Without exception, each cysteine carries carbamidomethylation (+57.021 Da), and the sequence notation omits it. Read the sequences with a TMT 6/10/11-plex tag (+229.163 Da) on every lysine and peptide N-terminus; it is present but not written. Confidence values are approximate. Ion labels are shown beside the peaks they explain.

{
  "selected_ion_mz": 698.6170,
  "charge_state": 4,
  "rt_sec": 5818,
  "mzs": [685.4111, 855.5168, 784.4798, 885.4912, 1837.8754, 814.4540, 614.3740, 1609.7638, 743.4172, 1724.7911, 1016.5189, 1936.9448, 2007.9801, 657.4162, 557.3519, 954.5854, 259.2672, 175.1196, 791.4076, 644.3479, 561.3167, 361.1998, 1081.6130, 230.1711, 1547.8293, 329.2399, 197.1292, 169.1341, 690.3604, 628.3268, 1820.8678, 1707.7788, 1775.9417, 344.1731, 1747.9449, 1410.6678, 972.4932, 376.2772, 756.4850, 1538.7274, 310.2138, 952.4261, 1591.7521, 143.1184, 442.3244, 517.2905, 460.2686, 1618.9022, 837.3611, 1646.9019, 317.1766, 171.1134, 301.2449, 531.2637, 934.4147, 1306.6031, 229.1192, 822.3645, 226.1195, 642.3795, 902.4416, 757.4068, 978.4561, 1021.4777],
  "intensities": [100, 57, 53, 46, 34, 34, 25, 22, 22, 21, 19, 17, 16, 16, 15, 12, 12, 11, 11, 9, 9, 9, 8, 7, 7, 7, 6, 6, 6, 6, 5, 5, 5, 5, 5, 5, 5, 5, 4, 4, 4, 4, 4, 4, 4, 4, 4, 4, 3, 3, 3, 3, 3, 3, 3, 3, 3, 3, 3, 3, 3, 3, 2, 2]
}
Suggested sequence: unidentified
Observed mass: 2790.439 Da

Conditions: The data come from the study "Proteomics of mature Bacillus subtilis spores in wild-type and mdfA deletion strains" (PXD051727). The sample derives from Bacillus subtilis PY79. Sample conditions: strain: PY79; material: mature spores; extract: high pH reversed-phase peptide fraction; fraction: 3. Protein cleavage by trypsin. Spectra from Orbitrap Fusion.